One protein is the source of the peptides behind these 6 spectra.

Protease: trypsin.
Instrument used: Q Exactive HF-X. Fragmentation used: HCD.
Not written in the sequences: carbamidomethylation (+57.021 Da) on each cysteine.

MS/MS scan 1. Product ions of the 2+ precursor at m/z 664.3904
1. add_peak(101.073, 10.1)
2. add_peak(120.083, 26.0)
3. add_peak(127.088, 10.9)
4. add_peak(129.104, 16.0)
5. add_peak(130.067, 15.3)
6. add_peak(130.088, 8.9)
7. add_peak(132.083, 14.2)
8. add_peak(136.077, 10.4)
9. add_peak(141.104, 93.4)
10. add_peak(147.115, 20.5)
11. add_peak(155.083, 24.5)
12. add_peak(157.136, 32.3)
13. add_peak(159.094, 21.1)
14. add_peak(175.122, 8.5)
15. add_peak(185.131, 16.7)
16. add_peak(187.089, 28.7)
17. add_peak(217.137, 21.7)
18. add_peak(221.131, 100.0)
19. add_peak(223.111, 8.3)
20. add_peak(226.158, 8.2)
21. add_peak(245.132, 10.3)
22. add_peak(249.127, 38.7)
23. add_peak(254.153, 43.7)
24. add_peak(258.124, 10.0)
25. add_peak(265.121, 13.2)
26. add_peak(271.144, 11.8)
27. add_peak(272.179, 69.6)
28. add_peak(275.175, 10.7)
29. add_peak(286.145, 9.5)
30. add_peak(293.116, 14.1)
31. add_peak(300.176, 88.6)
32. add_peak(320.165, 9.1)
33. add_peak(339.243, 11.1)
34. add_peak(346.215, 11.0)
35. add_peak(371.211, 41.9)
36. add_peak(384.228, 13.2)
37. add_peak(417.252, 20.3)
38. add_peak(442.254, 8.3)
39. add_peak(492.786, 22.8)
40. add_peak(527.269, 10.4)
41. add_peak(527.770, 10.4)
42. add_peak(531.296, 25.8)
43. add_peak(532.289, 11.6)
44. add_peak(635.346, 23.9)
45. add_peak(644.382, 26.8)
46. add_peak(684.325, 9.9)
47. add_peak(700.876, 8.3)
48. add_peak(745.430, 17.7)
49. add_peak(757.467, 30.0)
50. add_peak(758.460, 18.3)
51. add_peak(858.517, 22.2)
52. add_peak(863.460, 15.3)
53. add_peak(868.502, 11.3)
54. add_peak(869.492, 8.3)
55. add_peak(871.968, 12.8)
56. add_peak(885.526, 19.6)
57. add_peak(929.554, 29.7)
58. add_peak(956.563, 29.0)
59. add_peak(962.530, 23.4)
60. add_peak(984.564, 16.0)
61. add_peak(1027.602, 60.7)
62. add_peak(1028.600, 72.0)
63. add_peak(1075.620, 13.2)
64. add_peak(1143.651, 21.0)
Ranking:
* AIDVALNITLER | good, 95%
Fragment matches: 157.136 a2+ | 175.122 y1+ | 185.131 b2+ | 417.252 y3+ | 745.430 y6+ | 858.517 y7+ | 929.554 y8+ | 1143.651 y10+
Probable second peptide in the scan: LWAAQLINAAQK (2+), giving 147.115 y1+ | 275.175 y2+ | 300.176 b2+ | 346.215 y3+ | 371.211 b3+ | 442.254 b4+ | 531.296 y5+ | 644.382 y6+ | 757.467 y7+ | 885.526 y8+ | 956.563 y9+ | 1027.602 y10+

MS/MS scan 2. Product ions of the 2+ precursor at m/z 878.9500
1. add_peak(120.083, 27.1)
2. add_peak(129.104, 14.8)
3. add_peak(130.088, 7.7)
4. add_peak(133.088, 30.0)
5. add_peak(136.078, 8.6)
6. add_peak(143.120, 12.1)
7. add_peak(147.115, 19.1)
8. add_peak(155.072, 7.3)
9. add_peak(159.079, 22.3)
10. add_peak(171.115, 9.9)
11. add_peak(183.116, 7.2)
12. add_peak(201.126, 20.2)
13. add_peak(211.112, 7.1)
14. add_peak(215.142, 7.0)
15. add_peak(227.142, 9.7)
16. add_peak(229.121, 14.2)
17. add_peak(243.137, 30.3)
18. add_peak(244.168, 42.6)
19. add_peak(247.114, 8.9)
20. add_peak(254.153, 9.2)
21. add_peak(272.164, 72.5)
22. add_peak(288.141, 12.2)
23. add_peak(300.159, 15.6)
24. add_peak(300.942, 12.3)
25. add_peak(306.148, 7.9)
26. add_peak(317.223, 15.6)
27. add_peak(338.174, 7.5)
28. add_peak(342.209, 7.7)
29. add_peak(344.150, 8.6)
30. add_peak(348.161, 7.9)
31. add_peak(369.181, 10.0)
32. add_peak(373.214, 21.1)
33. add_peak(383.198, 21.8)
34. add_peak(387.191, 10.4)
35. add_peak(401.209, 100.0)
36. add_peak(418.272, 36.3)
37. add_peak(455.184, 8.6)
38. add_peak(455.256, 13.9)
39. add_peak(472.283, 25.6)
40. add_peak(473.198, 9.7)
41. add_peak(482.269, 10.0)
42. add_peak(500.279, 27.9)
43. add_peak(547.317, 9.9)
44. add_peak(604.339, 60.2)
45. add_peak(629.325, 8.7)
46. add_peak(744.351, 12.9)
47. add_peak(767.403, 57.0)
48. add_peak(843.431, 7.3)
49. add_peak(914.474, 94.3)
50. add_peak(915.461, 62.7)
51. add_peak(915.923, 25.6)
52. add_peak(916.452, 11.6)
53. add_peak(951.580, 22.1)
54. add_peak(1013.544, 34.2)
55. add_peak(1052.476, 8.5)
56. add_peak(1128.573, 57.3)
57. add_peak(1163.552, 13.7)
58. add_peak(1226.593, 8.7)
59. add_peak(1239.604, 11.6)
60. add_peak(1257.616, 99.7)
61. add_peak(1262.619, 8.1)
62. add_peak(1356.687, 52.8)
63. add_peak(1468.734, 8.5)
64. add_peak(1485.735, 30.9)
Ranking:
* TGIEVEDVFYGETGLK | firm, 99%
Fragment matches: 120.083 immonium F | 129.104 y1-H2O+ | 130.088 y1-NH3+ | 136.078 immonium Y | 143.120 int GI-CO | 147.115 y1+ | 159.079 b2+ | 171.115 int GI | 201.126 int EV-CO | 211.112 int EV-H2O | 215.142 int IE-CO | 229.121 int EV | 243.137 int IE | 244.168 a3+ | 254.153 b3-H2O+ | 272.164 b3+ | 300.159 int GIE | 317.223 y3+ | 342.209 int IEV | 344.150 int VED | 373.214 a4+ | 383.198 b4-H2O+ | 401.209 b4+ | 418.272 y4+ | 472.283 a5+ | 473.198 int EVED | 482.269 b5-H2O+ | 500.279 b5+ | 547.317 y5+ | 604.339 y6+ | 629.325 b6+ | 744.351 b7+ | 767.403 y7+ | 914.474 y8+ | 1013.544 y9+ | 1128.573 y10+ | 1239.604 y11-H2O+ | 1257.616 y11+ | 1356.687 y12+ | 1485.735 y13+

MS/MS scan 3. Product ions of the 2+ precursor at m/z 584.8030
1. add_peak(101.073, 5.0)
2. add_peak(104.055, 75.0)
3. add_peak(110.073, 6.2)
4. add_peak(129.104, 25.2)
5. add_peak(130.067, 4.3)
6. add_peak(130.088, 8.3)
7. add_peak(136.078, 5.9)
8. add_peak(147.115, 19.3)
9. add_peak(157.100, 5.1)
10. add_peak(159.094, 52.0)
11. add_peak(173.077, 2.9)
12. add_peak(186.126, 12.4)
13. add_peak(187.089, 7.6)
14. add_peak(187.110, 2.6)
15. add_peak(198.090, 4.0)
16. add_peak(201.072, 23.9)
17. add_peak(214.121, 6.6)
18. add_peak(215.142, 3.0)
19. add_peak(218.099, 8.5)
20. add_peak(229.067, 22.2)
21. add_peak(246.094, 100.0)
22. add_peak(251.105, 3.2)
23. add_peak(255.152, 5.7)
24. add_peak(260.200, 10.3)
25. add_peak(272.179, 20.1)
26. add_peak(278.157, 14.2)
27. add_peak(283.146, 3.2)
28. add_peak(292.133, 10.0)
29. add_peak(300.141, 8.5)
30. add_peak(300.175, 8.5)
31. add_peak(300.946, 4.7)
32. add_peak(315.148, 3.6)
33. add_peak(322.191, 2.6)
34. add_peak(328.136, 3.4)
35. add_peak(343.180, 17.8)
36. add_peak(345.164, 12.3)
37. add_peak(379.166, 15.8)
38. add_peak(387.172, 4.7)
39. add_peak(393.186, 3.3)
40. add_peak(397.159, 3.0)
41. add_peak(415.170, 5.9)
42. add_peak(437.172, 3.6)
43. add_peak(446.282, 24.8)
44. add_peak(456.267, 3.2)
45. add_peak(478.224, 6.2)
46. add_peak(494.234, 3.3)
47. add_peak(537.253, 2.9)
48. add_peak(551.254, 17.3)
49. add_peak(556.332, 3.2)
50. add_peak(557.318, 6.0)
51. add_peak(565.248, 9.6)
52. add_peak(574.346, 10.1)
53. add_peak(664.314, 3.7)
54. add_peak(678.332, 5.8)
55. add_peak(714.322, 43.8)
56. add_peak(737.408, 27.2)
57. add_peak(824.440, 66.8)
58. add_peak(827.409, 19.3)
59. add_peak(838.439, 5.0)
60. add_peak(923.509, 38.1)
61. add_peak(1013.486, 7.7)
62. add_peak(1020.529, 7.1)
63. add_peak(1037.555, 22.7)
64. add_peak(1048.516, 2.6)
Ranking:
* MNVSYQWLK | firm, 99%
Fragment matches: 101.073 immonium Q | 104.055 immonium M | 129.104 y1-H2O+ | 130.088 y1-NH3+ | 136.078 immonium Y | 147.115 y1+ | 159.094 immonium W | 186.126 int NV-CO | 187.110 int VS | 214.121 int NV | 218.099 a2+ | 229.067 b2-NH3+ | 246.094 b2+ | 251.105 int SY | 260.200 y2+ | 272.179 int WL-CO | 292.133 int YQ | 300.175 int WL | 315.148 int QW | 328.136 b3-NH3+ | 345.164 b3+ | 379.166 int SYQ | 415.170 b4-NH3+ | 446.282 y3+ | 556.332 y4-H2O+ | 557.318 y4-NH3+ | 565.248 int SYQW | 574.346 y4+ | 737.408 y5+ | 824.440 y6+ | 923.509 y7+ | 1020.529 y8-NH3+ | 1037.555 y8+

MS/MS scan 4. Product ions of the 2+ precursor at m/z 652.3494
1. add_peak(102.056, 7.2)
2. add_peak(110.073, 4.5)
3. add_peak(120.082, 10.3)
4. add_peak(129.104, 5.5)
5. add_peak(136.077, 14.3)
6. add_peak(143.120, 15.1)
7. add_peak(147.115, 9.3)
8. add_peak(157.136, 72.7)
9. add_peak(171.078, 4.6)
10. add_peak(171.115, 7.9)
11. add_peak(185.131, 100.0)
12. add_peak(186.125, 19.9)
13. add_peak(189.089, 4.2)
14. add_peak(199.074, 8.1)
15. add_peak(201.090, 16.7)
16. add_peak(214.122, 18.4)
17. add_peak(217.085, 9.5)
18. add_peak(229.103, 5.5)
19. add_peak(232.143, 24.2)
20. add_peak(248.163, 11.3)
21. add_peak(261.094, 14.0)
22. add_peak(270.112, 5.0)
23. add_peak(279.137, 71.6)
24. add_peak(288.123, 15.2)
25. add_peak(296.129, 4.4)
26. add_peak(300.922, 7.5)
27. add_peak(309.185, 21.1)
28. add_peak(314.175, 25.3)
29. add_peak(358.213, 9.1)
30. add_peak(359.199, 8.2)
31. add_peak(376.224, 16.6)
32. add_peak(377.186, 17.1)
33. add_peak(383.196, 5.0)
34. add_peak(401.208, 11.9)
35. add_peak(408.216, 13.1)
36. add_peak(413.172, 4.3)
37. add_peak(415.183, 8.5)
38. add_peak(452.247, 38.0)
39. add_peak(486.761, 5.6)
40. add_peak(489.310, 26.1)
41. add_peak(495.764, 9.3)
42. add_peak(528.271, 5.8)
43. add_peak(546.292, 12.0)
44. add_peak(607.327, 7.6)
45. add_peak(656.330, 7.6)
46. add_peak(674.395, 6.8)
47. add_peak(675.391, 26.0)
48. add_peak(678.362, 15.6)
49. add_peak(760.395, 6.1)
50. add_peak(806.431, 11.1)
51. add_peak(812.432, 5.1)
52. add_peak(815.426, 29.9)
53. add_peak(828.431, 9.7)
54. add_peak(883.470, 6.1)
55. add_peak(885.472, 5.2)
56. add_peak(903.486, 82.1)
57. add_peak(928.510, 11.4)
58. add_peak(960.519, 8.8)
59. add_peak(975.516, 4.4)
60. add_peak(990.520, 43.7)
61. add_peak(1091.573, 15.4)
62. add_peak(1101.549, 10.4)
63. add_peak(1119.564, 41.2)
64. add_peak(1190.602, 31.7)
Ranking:
* IAESPMWLQTK | firm, 99%
Fragment matches: 102.056 immonium E | 129.104 y1-H2O+ | 147.115 y1+ | 157.136 a2+ | 185.131 b2+ | 189.089 int ES-CO | 199.074 int ES-H2O | 201.090 int AE | 217.085 int ES | 229.103 int PM | 248.163 y2+ | 270.112 int AES-H2O | 288.123 int AES | 314.175 b3+ | 358.213 y3-H2O+ | 359.199 y3-NH3+ | 376.224 y3+ | 383.196 b4-H2O+ | 401.208 b4+ | 415.183 int PMW | 452.247 y7++ | 486.761 y8-H2O++ | 489.310 y4+ | 495.764 y8++ | 528.271 int PMWL | 656.330 int PMWLQ | 675.391 y5+ | 806.431 y6+ | 885.472 y7-H2O+ | 903.486 y7+ | 990.520 y8+ | 1101.549 y9-H2O+ | 1119.564 y9+ | 1190.602 y10+
Probable second peptide in the scan: NVYIHAFLDGR (2+), giving 214.122 b2+ | 232.143 y2+ | 377.186 b3+ | 607.327 y5+ | 678.362 y6+ | 815.426 y7+ | 928.510 y8+ | 1091.573 y9+

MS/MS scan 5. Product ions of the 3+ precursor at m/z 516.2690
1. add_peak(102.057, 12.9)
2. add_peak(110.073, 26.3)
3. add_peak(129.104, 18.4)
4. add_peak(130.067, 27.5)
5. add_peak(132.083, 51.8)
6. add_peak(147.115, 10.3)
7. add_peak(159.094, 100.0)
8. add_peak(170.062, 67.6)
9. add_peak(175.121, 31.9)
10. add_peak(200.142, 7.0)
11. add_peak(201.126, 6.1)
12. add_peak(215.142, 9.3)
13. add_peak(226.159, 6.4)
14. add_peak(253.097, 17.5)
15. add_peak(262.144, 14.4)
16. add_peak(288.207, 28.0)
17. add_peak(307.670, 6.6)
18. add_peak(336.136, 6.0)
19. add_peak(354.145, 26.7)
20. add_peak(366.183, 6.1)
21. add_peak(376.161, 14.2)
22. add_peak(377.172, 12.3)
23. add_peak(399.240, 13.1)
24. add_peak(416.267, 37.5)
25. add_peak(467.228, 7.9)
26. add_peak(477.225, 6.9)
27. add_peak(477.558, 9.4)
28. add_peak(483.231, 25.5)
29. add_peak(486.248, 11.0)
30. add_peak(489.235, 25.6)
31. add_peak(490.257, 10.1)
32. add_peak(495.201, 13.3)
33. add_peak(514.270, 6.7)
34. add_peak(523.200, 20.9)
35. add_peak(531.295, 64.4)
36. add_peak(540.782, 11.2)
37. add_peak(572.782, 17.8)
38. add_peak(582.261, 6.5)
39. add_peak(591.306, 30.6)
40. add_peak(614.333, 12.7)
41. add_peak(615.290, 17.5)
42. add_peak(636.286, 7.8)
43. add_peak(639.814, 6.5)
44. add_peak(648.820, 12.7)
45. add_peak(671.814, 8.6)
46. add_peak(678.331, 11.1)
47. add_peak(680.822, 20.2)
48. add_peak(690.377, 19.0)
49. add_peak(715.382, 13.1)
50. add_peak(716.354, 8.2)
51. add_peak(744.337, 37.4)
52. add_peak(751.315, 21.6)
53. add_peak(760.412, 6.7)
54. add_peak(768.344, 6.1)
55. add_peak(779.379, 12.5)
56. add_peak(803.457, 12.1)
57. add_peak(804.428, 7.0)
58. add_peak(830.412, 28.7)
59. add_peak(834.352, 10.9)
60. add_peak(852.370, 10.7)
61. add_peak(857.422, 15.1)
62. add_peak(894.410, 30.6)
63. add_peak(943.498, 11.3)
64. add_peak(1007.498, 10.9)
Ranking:
* RGNTGEELVTLDDK | firm, 99%
Fragment matches: 102.057 immonium E | 129.104 y1-H2O+ | 147.115 y1+ | 262.144 y2+ | 377.172 y3+ | 486.248 b5+ | 490.257 y4+ | 591.306 y5+ | 615.290 b6+ | 690.377 y6+ | 744.337 b7+ | 803.457 y7+ | 857.422 b8+
Probable second peptide in the scan: WTDHIDTM(+15.99)DQLR (3+), giving 175.121 y1+ | 288.207 y2+ | 416.267 y3+ | 531.295 y4+ | 678.331 y5+ | 768.344 b6+ | 779.379 y6+ | 894.410 y7+ | 1007.498 y8+

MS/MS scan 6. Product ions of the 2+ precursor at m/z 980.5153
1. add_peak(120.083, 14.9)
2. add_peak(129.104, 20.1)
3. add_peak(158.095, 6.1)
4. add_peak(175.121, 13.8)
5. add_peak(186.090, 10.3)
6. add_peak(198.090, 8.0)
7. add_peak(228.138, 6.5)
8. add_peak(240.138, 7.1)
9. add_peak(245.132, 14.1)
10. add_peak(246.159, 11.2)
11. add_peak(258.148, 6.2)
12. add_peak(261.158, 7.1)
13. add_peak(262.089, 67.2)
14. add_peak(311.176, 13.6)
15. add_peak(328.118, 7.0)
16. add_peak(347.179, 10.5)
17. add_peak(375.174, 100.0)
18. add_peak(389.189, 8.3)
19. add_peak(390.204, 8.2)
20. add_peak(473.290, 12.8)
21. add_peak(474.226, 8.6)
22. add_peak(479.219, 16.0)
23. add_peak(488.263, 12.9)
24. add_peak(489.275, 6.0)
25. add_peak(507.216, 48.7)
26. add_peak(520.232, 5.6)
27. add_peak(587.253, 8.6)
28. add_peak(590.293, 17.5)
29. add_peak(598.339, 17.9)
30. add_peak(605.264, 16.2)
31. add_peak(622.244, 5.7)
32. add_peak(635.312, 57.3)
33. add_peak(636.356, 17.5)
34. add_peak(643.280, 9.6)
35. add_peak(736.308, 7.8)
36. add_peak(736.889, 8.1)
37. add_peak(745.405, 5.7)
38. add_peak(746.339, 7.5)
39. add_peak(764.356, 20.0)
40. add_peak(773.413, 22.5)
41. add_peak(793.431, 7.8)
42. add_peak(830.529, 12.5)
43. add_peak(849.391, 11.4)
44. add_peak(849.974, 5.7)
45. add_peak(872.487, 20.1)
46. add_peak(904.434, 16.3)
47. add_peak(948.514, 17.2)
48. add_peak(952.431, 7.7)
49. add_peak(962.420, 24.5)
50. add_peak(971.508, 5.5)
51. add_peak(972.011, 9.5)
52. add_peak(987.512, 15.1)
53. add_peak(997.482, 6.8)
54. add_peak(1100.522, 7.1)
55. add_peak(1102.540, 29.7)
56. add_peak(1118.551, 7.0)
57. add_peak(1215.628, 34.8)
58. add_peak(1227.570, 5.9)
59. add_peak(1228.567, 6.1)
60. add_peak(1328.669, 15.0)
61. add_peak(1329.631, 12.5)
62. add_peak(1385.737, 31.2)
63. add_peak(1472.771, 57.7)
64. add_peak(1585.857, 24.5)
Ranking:
* M(+15.99)NLLSGLLDDVHYNIAR | firm, 99%
Fragment matches: 158.095 y1-NH3+ | 175.121 y1+ | 198.090 b2-CH4SO+ | 228.138 int NL | 240.138 int LSG-H2O | 246.159 y2+ | 258.148 int LSG | 262.089 b2+ | 311.176 b3-CH4SO+ | 347.179 a3+ | 375.174 b3+ | 473.290 y4+ | 488.263 b4+ | 636.356 y5+ | 736.889 y13++ | 745.405 b7+ | 773.413 y6+ | 793.431 y14++ | 849.974 y15++ | 872.487 y7+ | 948.514 p-CH4SO++ | 971.508 p-H2O++ | 972.011 p-H2O++ 13C | 987.512 y8+ | 1102.540 y9+ | 1215.628 y10+ | 1385.737 y12+ | 1472.771 y13+ | 1585.857 y14+

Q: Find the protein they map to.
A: Phenylalanine--tRNA ligase beta subunit (pheT, A0AAW9K3W0, Carnobacterium maltaromaticum).

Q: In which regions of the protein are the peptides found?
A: MNVSYQWLK (1-9), TGIEVEDVFYGETGLK (29-44), IAESPMWLQTK (236-246), RGNTGEELVTLDDK (290-303), AIDVALNITLER (410-421), MNLLSGLLDDVHYNIAR (556-572).

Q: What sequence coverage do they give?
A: 10% of the protein: 79 of 805 residues.